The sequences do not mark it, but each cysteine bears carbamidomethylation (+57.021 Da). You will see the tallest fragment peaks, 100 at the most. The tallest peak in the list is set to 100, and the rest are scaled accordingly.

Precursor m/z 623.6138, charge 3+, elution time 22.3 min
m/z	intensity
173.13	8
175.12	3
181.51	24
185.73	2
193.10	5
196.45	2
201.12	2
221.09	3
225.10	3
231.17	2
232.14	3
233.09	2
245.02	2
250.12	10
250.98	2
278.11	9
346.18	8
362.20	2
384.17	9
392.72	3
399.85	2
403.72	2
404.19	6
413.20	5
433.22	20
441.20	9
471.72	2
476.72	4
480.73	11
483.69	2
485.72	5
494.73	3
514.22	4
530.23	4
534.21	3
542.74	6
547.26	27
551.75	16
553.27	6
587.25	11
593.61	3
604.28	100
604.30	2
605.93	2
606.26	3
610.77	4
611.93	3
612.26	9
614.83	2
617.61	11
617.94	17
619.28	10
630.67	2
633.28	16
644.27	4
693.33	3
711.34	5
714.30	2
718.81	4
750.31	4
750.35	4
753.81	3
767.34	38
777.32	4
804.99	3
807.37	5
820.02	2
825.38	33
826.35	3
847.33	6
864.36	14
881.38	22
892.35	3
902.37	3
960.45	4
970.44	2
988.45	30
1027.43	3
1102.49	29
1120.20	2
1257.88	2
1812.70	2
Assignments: 604.28 -> y6+, 767.34 -> y7+, 825.38 -> b10+, 988.45 -> b11+, 1102.49 -> b12+, 547.26 -> y5+, 881.38 -> y8+, 433.22 -> y4+, 617.94 -> p-NH3+++, 633.28 -> b13++, 551.75 -> b12++, 864.36 -> y8-NH3+, 617.61 -> p-H2O+++, 587.25 -> y6-NH3+, 250.12 -> int(YN-CO), 278.11 -> int(YN), 441.20 -> y8++, 384.17 -> y7++, 173.13 -> a2+, 346.18 -> y3+, 542.74 -> b12-H2O++, 404.19 -> b10-H2O++, 553.27 -> b6+, 413.20 -> b10++, 193.10 -> int(GY-CO), 485.72 -> b11-H2O++, 807.37 -> b10-H2O+, 711.34 -> b8+, 530.23 -> y5-NH3+, 718.81 -> b15++, 750.31 -> y7-NH3+, 514.22 -> y9-NH3++, 960.45 -> a11+, 750.35 -> b9-H2O+, 232.14 -> y2+, 175.12 -> y1+, 221.09 -> int(GY), 826.35 -> y17-NH3++, 693.33 -> b8-H2O+, 494.73 -> b11++, 1027.43 -> y9-NH3+, 753.81 -> b16-NH3++, 225.10 -> int(SH), 201.12 -> b2+, 970.44 -> b11-H2O+, 714.30 -> y15-NH3++
Suggested sequence: SLSHGAGTGGYNYGNSNGR
ID confidence: almost certain
Modified residues: none
Chemical formula: C76H113N27O29
Calculated monoisotopic mass: 1867.8198 Da
Bonds covered: 12 of 18
Observed mass: 1867.820 Da
Order not fixed by the main ion series: S1-L2, S3-A6, G7-T8

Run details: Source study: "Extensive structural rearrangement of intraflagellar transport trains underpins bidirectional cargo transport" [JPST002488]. The analysed material came from Chlamydomonas reinhardtii. Protein digestion was performed with trypsin. Instrument: Orbitrap Eclipse.